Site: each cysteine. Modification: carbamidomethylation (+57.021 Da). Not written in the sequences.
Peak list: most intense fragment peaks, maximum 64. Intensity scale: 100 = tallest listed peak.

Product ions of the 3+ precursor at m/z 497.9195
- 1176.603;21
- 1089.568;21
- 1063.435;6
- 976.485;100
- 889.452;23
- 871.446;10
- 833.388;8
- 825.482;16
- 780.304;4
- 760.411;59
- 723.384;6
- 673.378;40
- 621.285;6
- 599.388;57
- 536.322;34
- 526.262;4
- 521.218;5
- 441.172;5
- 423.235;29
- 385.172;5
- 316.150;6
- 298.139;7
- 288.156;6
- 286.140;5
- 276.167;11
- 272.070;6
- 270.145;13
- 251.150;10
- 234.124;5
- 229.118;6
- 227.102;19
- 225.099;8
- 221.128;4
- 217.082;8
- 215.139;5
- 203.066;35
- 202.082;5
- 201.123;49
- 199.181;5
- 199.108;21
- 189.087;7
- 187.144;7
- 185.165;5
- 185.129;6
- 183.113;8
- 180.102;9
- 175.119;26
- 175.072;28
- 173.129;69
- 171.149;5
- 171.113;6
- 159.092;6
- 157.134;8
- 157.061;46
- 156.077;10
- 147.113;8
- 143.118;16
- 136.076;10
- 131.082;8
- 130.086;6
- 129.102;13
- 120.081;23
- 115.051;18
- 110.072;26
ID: SDLSLSESHLFTR - near certain
Modified residues: none
Molecular formula: C64H102N18O23
Precursor error: +0.1 ppm
Intensity explained: 64%
Cleavages seen: 11 of 12
Precursor neutral mass: 1490.737 Da
Explained peaks: immonium H = 110.072; immonium F = 120.081; LS-CO internal = 173.129; a2 = 175.072; y1 = 175.119; LS-H2O internal = 183.113; SE-CO internal = 189.087; LS internal = 201.123; b2 = 203.066; SE internal = 217.082; SH internal = 225.099; DL internal = 229.118; HL internal = 251.150; y2 = 276.167; a3 = 288.156; b3-H2O = 298.139; b3 = 316.150; b4-H2O = 385.172; y3 = 423.235; SESH internal = 441.172; b10-H2O++ = 526.262; y4 = 536.322; y5 = 673.378; y6 = 760.411; y7-H2O = 871.446; y7 = 889.452; y8 = 976.485; y9 = 1089.568; y10 = 1176.603

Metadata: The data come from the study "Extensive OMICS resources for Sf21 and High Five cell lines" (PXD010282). Organisms in this study: Spodoptera frugiperda and Trichoplusia ni. Conditions of this sample: strain: Sf21; material: cells; extract: tryptic peptides, high pH reversed-phase prefractionated; method: MaxQuant Andromeda peak list, HCD FTMS. Proteins were digested with trypsin. Processing: isotope clusters collapsed and converted to charge 1; other peaks left as measured.